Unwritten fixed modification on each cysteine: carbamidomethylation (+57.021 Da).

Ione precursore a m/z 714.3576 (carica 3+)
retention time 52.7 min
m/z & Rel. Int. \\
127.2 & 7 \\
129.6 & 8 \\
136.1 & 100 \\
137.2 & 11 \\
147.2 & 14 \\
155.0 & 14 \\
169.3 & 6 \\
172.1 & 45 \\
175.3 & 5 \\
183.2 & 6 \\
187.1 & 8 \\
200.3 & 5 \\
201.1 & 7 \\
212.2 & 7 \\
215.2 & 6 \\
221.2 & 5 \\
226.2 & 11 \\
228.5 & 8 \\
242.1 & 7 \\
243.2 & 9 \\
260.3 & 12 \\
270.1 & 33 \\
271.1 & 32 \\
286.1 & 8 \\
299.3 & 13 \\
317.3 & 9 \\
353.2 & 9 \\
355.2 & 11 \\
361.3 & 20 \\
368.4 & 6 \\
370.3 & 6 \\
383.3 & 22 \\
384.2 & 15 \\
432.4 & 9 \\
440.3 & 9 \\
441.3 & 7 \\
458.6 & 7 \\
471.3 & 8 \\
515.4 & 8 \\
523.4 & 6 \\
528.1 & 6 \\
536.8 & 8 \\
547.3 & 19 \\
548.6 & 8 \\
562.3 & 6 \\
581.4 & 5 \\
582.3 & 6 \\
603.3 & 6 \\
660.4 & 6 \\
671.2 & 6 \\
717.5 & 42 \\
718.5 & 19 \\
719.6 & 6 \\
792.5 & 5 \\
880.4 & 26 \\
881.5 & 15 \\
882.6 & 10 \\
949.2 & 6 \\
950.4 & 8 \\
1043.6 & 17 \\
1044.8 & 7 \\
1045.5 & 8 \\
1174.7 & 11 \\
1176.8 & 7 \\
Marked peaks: none made
Top hit: no confident match

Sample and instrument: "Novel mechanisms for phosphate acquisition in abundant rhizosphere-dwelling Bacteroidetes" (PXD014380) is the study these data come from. Biological source: Flavobacterium sp. 316. Recorded for this sample: strain: DSM2064 (UW101); treatment: phosphate replete; dose: 1.4 mM KH2PO4; medium: Minimal A medium with glucose. Proteins were subjected to digestion with trypsin. Instrument | Orbitrap Fusion ETD. The fragment scans are low resolution (about ±0.5 m/z).